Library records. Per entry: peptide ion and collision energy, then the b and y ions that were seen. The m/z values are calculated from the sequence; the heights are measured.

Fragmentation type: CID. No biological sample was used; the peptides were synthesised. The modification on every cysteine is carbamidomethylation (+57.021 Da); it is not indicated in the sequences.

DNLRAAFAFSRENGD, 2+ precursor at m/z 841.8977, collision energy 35
434.152 1 y4
499.262 2 b4
570.299 1 b5
590.253 2 y5
625.325 4 b11(2+)
641.337 2 b6
670.821 2 y12(2+)
677.285 3 y6
689.847 4 b12(2+)
727.363 8 y13(2+)
746.868 3 b13(2+)
775.379 21 b14(2+)
784.384 100 y14(2+)
788.405 5 b7
824.353 9 y7
859.442 3 b8
895.390 5 y8
1006.510 5 b9
1042.459 4 y9
1093.542 2 b10
1113.496 4 y10
1184.533 7 y11
1249.644 3 b11
1453.718 2 y13

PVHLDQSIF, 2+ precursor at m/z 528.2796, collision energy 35
166.086 24 y1
197.128 1 b2
279.170 6 y2
281.653 2 b5(2+)
334.187 2 b3
345.682 12 b6(2+)
366.202 8 y3
389.198 18 b7(2+)
445.740 100 b8(2+)
447.271 15 b4
479.753 1 y8(2+)
494.261 7 y4
562.298 8 b5
609.288 6 y5
690.357 20 b6
722.372 2 y6
777.389 43 b7
890.473 80 b8

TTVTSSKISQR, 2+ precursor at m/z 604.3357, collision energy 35
175.119 3 y1
203.103 5 b2
302.171 3 b3
303.178 3 y2
390.210 28 y3
403.219 12 b4
409.735 2 b8(2+)
453.754 45 y8(2+)
490.251 2 b5
503.294 100 y4
553.812 18 y10(2+)
577.283 7 b6
631.389 15 y5
705.378 3 b7
718.421 27 y6
805.453 44 y7
818.462 13 b8
905.494 3 b9
906.500 52 y8
1005.569 16 y9
1033.552 4 b10

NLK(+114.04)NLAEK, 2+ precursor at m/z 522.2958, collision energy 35
228.134 12 b2
276.155 10 y2
347.193 16 y3
408.732 19 y6(2+)
449.243 2 b7(2+)
460.277 9 y4
465.274 100 y7(2+)
470.272 52 b3
574.320 63 y5
584.315 2 b4
697.399 6 b5
768.436 8 b6
816.457 73 y6
897.479 11 b7
929.541 2 y7

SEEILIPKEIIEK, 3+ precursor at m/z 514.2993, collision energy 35
217.082 17 b2
316.187 1 y5(2+)
346.124 7 b3
428.761 16 y7(2+)
459.209 4 b4
485.303 14 y8(2+)
502.324 7 y4
541.845 17 y9(2+)
572.293 3 b5
598.387 34 y10(2+)
633.371 2 b11(2+)
662.908 100 y11(2+)
685.377 4 b6
727.429 3 y12(2+)
856.514 9 y7

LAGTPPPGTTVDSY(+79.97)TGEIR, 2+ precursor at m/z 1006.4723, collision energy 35
575.315 1 y5
738.324 3 y13(2+)
786.851 4 y14(2+)
835.377 100 y15(2+)
885.901 2 y16(2+)
893.473 1 b10
905.376 9 y7
914.412 3 y17(2+)
1020.403 4 y8
1107.568 1 b12
1119.472 2 y9
1220.520 3 y10
1321.567 1 y11
1378.589 2 y12
1475.641 2 y13
1572.694 6 y14
1669.747 6 y15

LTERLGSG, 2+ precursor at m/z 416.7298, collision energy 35
163.071 5 y2
215.139 36 b2
220.093 4 y3
333.177 4 y4
335.698 2 b6(2+)
344.182 1 b3
360.188 6 y7(2+)
379.214 16 b7(2+)
489.278 11 y5
500.283 8 b4
613.367 12 b5
618.321 100 y6
670.388 12 b6
719.368 25 y7

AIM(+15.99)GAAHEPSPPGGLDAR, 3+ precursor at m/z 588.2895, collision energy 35
185.128 3 b2
246.156 18 y2
294.659 1 y6(2+)
332.164 11 b3
334.663 2 b7(2+)
343.185 4 y7(2+)
389.185 3 b4
391.711 100 y8(2+)
399.184 2 b8(2+)
447.711 5 b9(2+)
460.222 8 b5
474.267 5 y4
483.754 15 y10(2+)
491.227 28 b10(2+)
531.289 21 y5
539.753 69 b11(2+)
548.275 6 y11(2+)
616.805 3 y12(2+)
652.323 40 y13(2+)
668.318 5 b7
685.363 79 y7
687.842 11 y14(2+)
701.843 3 b15(2+)
716.352 71 y15(2+)
759.356 23 b16(2+)
782.416 23 y8
789.870 69 y16(2+)
794.875 1 b17(2+)
797.361 12 b8
869.448 2 y9
894.414 1 b9
966.500 3 y10
981.446 37 b10